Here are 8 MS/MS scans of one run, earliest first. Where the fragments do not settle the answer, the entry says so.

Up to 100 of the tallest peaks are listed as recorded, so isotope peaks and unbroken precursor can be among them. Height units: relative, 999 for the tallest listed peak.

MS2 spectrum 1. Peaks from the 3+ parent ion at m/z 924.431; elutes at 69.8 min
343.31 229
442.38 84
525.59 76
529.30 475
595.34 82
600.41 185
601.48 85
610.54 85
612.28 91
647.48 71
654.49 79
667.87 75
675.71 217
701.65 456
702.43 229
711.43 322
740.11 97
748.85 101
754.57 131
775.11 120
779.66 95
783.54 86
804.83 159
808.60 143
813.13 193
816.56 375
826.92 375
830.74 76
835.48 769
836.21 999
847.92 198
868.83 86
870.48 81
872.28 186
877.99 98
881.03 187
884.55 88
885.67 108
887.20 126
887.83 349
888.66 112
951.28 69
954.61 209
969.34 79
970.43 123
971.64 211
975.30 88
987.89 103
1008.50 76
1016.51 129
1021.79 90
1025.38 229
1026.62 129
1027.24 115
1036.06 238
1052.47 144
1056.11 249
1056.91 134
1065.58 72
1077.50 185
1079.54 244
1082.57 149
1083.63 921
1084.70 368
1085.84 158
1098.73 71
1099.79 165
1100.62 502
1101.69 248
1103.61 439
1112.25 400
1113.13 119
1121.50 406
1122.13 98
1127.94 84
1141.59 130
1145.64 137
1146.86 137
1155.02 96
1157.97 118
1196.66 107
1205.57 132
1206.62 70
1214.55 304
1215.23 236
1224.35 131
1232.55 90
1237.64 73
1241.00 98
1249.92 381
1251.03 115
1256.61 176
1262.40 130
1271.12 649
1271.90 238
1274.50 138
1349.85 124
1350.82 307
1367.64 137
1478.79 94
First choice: QTPERTEEEPGLQ(deam)EEEGETAGEAPR isolated at M+1
Confidence: 90%
Modifications: deamidation on Q13
Monoisotopic mass: 2769.2213 Da
Species: Bos taurus
Measured neutral mass: 2770.271 Da (M+1 peak)
Fragment matches: 836.21 [y16 2+] | 1083.63 [b9-NH3] | 1271.12 [y23 2+] | 1100.62 [b9] | 529.30 [y5] | 701.65 [y7] | 1121.50 [b20 2+] | 1249.92 [b23 2+] | 1084.70 [b9-NH3 isotope] | 887.83 [y9] | 1214.55 [b22 2+] | 1101.69 [b9 isotope] | 343.31 [y3] | 971.64 [b8] | 954.61 [b8-NH3] | 600.41 [y6] | 1082.57 [b9-H2O] | 1274.50 [y12] | 1367.64 [b12] | 1145.64 [y11] | 1016.51 [y10] | 888.66 [y9 isotope] | 877.99 [b15 2+] | 740.11 [b13-H2O 2+] | 612.28 [b5] | 601.48 [y6 isotope] | 870.48 [y9-NH3] | 830.74 [y8] | 1237.64 [b11-NH3]

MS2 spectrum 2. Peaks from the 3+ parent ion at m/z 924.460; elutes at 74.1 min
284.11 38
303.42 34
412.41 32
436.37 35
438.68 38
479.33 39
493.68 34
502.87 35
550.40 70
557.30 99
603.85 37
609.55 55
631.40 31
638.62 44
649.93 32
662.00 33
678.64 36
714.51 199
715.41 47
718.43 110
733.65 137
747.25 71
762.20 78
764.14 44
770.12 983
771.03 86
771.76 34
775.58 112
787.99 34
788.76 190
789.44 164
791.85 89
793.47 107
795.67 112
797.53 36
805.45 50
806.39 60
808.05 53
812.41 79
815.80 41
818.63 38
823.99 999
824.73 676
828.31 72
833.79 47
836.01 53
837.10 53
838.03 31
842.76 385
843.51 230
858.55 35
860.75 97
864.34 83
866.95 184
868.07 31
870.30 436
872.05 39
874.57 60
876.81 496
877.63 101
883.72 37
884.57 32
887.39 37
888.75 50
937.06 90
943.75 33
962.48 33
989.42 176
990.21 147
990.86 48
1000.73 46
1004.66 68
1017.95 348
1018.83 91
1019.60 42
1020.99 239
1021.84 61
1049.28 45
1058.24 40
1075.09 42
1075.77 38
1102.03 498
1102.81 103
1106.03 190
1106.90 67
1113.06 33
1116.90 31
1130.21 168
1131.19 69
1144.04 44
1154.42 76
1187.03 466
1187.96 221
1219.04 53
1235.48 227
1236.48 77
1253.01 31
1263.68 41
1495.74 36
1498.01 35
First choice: unidentified
Measured neutral mass: 2770.358 Da

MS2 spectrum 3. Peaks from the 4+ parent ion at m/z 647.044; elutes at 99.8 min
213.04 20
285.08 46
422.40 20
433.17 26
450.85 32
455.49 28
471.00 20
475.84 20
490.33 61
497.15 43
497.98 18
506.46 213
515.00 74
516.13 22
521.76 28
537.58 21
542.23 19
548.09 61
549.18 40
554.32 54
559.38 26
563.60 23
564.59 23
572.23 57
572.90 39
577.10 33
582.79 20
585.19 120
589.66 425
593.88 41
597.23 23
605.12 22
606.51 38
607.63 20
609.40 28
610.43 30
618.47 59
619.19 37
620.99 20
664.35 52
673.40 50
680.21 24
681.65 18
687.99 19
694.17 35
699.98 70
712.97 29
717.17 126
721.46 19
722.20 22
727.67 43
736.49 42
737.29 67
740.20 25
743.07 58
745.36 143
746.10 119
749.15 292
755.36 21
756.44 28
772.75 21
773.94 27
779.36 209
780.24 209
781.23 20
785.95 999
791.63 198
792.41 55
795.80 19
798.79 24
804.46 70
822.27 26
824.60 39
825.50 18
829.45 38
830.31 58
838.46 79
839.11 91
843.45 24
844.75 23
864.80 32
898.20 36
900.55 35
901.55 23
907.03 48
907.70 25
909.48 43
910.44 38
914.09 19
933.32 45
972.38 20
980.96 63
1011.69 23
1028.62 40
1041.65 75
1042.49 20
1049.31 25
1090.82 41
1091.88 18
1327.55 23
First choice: LVQ(deam)FHFHWGSSDDQGSEHTVDR
Confidence: 55%
Also possible: LVQFHFHWGSSDDQGSEHTVDR isolated at M+1 [10%]
Measured neutral mass: 2584.147 Da
Fragment matches for the leading candidate: 785.95 [y20-H2O 3+] | 749.15 [y19 3+] | 779.36 [b13 2+] | 791.63 [y20 3+] | 745.36 [y14 2+ or a6] | 717.17 [y13 2+] | 838.46 [y15 2+] | 490.33 [y4] | 673.40 [y12 2+] | 1028.62 [y9] | 900.55 [y8] | 901.55 [y8 isotope] | 755.36 [b6-H2O]

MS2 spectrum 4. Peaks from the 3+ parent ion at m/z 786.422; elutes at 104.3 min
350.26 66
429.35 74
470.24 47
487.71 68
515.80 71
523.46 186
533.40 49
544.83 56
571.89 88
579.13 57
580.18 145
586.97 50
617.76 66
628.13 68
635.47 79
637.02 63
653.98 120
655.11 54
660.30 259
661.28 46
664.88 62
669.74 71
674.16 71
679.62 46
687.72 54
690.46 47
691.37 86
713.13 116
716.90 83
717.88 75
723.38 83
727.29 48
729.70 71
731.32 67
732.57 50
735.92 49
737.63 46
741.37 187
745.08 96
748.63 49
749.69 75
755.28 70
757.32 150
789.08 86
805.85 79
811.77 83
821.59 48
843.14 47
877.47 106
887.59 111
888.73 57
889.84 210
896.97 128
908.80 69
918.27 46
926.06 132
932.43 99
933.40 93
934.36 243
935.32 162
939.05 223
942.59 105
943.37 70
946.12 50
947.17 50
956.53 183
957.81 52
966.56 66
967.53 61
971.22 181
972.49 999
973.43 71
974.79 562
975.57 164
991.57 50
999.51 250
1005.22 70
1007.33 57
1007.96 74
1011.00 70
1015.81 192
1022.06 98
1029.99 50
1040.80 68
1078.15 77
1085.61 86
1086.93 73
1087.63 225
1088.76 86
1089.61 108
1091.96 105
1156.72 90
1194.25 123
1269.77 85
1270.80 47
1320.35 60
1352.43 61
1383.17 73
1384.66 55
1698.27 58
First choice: GLRPGVVYEGQ(deam)LISVQHYGQR
Confidence: 35%
Also possible: GLRPGVVYEGQLISVQ(deam)HYGQR [20%]; GLRPGVVYEGQLISVQHYGQR isolated at M+1 [5%]
Measured neutral mass: 2356.244 Da
Fragment matches for the leading candidate: 974.79 [y8] | 660.30 [y5] | 999.51 [b18 2+] | 1087.63 [y9] | 939.05 [y16 2+] | 889.84 [y15 2+] | 523.46 [y4] | 956.53 [y8-H2O] | 580.18 [b6] | 887.59 [y7] | 1091.96 [b20 2+] | 1088.76 [y9 isotope] | 888.73 [y7 isotope] | 735.92 [b14 2+] | 661.28 [y5 isotope] | 679.62 [b7] | 918.27 [b17 2+]

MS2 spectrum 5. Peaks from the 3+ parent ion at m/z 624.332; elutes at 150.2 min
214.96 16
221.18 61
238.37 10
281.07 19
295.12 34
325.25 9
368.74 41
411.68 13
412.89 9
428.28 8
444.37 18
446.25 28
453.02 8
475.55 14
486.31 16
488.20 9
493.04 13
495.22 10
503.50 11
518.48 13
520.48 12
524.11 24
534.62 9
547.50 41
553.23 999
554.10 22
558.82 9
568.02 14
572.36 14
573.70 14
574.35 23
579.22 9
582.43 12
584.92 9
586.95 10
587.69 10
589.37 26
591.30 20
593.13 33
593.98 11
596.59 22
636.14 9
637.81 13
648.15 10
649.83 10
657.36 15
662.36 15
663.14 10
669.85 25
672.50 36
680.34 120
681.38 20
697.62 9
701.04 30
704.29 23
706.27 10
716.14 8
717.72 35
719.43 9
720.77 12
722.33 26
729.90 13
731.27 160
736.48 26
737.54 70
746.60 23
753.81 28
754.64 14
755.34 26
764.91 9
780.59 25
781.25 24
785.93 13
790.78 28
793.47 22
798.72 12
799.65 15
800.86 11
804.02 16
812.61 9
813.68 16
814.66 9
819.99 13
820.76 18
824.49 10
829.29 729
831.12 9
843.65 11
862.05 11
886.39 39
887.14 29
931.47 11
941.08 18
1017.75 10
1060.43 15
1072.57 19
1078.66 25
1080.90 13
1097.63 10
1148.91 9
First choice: ATAGPAGPGPGPGGGPGSVPRR isolated at M+1
Confidence: 50%
Measured neutral mass: 1869.974 Da (M+1 peak)
Fragment matches: 680.34 [b9] | 547.50 [y12 2+] | 672.50 [b18 2+] | 524.11 [y18 3+] | 591.30 [b16-H2O 2+] | 681.38 [b9 isotope]

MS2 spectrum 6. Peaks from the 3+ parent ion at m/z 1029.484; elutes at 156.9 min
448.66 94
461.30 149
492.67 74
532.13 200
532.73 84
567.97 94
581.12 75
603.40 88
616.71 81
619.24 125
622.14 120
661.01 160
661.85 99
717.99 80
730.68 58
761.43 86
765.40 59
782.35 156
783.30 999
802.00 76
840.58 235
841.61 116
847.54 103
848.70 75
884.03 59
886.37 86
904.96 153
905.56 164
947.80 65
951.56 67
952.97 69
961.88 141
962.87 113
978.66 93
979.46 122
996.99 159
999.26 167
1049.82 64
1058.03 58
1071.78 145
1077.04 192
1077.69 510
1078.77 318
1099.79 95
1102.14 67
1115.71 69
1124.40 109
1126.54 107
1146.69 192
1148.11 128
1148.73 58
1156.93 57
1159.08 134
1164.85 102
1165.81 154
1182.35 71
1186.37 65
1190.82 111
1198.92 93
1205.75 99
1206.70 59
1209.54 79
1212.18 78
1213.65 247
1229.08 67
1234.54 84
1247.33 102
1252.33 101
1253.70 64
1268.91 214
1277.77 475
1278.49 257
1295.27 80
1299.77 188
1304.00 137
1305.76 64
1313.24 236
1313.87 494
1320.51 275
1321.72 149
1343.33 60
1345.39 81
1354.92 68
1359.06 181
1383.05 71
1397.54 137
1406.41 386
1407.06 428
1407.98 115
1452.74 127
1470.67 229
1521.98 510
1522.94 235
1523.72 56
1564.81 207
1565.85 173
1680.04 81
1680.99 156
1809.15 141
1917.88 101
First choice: SFIR(cit)DYPVVSIEDPFDQDDWEAWQK
Confidence: 20%
Also possible: SFIRDYPVVSIEDPFDQ(deam)DDWEAWQK [20%]; SFIRDYPVVSIEDPFDQDDWEAWQK isolated at M+1 [15%]
Measured neutral mass: 3085.430 Da
Fragment matches for the leading candidate: 783.30 [b6 or y12 2+] | 1077.69 [y8] | 1313.87 [b22 2+] | 1277.77 [b21 2+] | 1407.06 [b23 2+] | 1078.77 [y8 isotope] | 1320.51 [y10] | 1213.65 [b20 2+] | 840.58 [y13 2+] | 1470.67 [b24 2+] | 1564.81 [y12] | 532.13 [y4] | 1565.85 [y12 isotope] | 661.01 [y10 2+ or y5] | 904.96 [y14 2+] | 461.30 [y3] | 961.88 [y15 2+] | 1397.54 [b23-H2O 2+] | 979.46 [b8] | 847.54 [y6] | 1234.54 [y20 2+] | 884.03 [b15 2+] | 765.40 [b6-H2O]

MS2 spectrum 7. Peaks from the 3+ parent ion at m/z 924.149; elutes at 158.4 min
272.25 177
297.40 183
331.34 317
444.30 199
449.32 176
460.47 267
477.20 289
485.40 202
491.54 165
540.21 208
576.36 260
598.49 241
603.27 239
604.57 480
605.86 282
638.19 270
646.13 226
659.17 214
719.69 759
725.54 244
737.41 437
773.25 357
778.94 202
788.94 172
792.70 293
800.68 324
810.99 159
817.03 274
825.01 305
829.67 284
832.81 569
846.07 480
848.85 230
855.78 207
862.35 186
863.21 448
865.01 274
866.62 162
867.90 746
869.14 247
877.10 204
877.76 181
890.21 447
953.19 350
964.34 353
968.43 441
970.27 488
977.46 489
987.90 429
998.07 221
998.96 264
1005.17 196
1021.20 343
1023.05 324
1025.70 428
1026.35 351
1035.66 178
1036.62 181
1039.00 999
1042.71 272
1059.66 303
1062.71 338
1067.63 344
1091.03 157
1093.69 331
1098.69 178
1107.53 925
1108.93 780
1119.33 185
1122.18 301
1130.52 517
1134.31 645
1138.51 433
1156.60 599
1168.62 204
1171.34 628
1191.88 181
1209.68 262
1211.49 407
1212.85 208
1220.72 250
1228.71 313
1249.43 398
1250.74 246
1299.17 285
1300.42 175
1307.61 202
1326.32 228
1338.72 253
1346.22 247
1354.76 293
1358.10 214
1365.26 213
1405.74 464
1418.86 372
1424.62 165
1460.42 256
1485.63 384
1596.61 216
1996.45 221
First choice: SVQN(deam)GAPAPVSVEKDVVFLIDGSEGVR
Confidence: 80%
Measured neutral mass: 2769.425 Da
Fragment matches: 1107.53 [y21 2+] | 1108.93 [b12] | 719.69 [y7] | 1171.34 [y23 2+] | 832.81 [y8] | 970.27 [b19 2+] | 604.57 [y6] | 1249.43 [b25 2+] | 331.34 [y3] | 1228.71 [y24 2+] | 460.47 [y4] | 646.13 [y12 2+] | 297.40 [b3-H2O] | 1191.88 [y11]

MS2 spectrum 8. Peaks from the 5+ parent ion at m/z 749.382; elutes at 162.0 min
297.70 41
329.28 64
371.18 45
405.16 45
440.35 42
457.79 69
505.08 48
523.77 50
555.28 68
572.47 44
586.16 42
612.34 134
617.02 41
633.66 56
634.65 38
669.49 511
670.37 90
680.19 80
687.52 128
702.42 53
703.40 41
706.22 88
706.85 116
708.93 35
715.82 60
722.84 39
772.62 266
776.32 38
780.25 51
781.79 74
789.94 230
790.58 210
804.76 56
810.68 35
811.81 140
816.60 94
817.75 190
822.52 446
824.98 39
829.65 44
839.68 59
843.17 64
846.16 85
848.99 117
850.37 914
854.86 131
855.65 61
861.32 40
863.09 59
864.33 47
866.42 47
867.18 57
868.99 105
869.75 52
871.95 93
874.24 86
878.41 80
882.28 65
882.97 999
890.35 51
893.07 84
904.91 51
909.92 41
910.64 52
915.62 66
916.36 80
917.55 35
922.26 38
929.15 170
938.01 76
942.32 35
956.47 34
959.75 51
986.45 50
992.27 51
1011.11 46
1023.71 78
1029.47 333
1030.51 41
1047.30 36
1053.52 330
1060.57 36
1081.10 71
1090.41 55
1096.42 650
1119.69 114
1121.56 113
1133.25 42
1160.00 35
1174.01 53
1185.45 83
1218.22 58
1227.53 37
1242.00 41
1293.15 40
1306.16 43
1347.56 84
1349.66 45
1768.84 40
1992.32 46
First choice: SQLQEAPLEWKALLEMQQTKMVLETFGGDGHAR isolated at M+1
Confidence: 85%
Also possible: SQLQEAPLEWKALLEMQQ(deam)TKMVLETFGGDGHAR [5%]
Modifications: none
Monoisotopic mass: 3740.8655 Da
Species: Bos taurus
Measured neutral mass: 3741.874 Da (M+1 peak)
Fragment matches for the leading candidate: 669.49 [y7] | 1029.47 [y27 3+] | 929.15 [y17-H2O 2+] | 811.81 [y22 3+] | 612.34 [y6] | 868.99 [b15 2+] | 816.60 [y8] | 670.37 [y7 isotope] | 874.24 [y16 2+] | 916.36 [y24 3+] | 938.01 [y17 2+] | 555.28 [y5] | 329.28 [b3] | 804.76 [b14 2+]

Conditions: Source species: Bos taurus. Experimental condition: material: brain cortex; health: healthy; treatment: aged (16-24 years). Proteolysis was carried out with trypsin. Measured on LTQ Orbitrap (CID). Fragment masses are of low resolution, good to about 0.5 m/z.